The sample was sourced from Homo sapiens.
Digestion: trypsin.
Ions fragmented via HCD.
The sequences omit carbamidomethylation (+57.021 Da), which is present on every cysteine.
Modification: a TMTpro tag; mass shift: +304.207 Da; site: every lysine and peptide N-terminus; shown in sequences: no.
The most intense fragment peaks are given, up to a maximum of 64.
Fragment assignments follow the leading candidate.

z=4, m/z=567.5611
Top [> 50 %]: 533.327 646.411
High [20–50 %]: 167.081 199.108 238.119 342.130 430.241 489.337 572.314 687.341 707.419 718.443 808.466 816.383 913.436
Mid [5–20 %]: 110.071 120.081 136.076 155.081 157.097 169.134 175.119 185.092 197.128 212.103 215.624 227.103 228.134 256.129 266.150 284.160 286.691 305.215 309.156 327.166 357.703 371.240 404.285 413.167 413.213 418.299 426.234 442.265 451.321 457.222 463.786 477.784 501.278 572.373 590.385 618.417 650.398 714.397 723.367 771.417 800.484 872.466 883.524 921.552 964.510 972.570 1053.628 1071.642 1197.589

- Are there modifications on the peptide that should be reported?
  No.

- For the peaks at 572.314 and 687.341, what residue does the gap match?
  Subtraction gives 115.027, which matches the residue mass of aspartate (D) (115.027).

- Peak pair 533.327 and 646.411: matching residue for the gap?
  Delta = 113.084; match: leucine or isoleucine (L/I) (residue mass 113.084).

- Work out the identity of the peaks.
  155.081 = int(PG), 157.097 = int(PS-CO), 167.081 = int(PS-H2O), 169.134 = int(VP-CO), 175.119 = y1+, 185.092 = int(PS), 197.128 = int(VP), 199.108 = int(PE-CO), 215.624 = y4++, 227.103 = int(PE), 238.119 = int(PGT-H2O), 256.129 = int(PGT), 266.150 = int(VPS-H2O), 284.160 = int(VPS), 305.215 = cleaved tag, 327.166 = int(PGTA), 342.130 = int(PED), 404.285 = b1+, 413.167 = int(PEDA), 413.213 = y4-NH3+, 426.234 = int(PGTAV), 430.241 = y4+, 457.222 = y9++, 501.278 = y5+, 533.327 = b2+, 572.314 = y6+, 618.417 = a3+, 646.411 = b3+, 687.341 = y7+, 800.484 = b5+, 816.383 = y8+, 883.524 = b6-H2O+, 913.436 = y9+, 972.570 = b7+, 1053.628 = b8-H2O+, 1071.642 = b8+

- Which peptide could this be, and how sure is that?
  VELPGTAVPSVPEDAAPASR
Conf.: 99%

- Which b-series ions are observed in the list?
  b1, b2, b3, b5, b7 and b8.